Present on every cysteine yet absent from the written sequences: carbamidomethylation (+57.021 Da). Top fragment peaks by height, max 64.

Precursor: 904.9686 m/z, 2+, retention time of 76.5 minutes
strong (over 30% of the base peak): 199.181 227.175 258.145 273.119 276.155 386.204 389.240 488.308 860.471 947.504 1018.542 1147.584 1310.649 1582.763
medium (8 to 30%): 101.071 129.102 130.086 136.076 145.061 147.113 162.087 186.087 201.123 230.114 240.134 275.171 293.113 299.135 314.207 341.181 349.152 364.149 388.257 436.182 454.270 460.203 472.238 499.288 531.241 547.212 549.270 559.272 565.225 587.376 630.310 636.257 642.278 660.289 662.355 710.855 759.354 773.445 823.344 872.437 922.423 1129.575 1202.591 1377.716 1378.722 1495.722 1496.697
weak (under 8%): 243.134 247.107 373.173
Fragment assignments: 147.113 y1 +K | 276.155 y2 +E | 389.240 y3 +I | 488.308 y4 +V | 587.376 y5 +V | 773.445 y7 +GE | 860.471 y8 +S | 947.504 y9 +S | 1018.542 y10 +A | 1147.584 y11 +E | 1310.649 y12 +Y | 1495.722 y14 +GQ | 1582.763 y15 +S | 227.175 b2 +IL | 314.207 b3 +S | 499.288 b5 +GQ | 662.355 b6 +Y | 129.102 y1-H2O | 130.086 y1-NH3 | 258.145 y2-H2O | 1129.575 y11-H2O | 710.855 y13-H2O++ | 199.181 a2 | 145.061 int. SG | 186.087 int. GQ | 201.123 int. LS | 243.134 int. IE | 273.119 int. SGQ | 293.113 int. YE | 349.152 int. GQY | 364.149 int. YEA | 373.173 int. SGEV | 386.204 int. LSGQ | 436.182 int. SGQY | 101.071 Q immonium | 136.076 Y immonium
Top candidate: ILSGQYEASSGEVVIEK [99%]
PTMs: none; Formula: C79H129N19O29; Calculated mass: 1807.9204 Da; Bond coverage: 13 of 16; Source protein: Probable ATP-binding protein YbiT (HCBAA847_2073, A0AAI8MP28); Location: 46-62

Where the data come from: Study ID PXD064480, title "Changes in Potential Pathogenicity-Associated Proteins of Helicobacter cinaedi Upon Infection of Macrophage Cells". The analysed material came from Helicobacter cinaedi CCUG 18818 = ATCC BAA-847. Experimental condition: strain: ATCC BAA-847. The digestion used trypsin. The peptides were measured on Q Exactive HF.